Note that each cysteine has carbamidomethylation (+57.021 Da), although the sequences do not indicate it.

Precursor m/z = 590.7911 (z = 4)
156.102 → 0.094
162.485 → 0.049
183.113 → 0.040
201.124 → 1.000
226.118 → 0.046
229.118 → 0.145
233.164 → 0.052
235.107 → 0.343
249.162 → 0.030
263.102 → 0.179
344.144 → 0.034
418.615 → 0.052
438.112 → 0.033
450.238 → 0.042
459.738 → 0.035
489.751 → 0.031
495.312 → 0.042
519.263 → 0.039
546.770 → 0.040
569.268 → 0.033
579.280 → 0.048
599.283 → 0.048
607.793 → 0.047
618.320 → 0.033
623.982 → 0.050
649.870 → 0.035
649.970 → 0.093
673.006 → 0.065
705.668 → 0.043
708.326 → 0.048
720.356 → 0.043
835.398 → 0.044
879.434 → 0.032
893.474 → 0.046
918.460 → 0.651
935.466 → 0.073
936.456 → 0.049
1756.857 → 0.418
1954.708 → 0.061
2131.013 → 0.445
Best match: DIDFLSEKDHNKPLEEAMTK - 90%
Modified residues: none
Formula: C102H162N26O36S
Calculated mass: 2359.1366 Da
Intensity explained: 66%
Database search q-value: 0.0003
Ion assignments: a2 201.124, b2 229.118, internal DF-CO 235.107, internal DF 263.102, b3 344.144, y4 450.238, y8++ 459.738, y5 579.280, y16+++ 623.982, y17+++ 673.006, y6 708.326, y8 918.460, y16++ 935.466, y15 1756.857

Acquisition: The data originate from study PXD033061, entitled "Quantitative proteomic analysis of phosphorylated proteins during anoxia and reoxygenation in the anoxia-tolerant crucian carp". This sample is of Carassius carassius origin. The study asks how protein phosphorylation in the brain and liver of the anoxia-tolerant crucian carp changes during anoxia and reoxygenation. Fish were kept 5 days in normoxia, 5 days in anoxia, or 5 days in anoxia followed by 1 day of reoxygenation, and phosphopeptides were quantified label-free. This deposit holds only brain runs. Conditions of this sample: material: brain; extract: phosphopeptides (TiO2 enrichment). Peptides were produced with trypsin as the protease. Acquired on Q Exactive.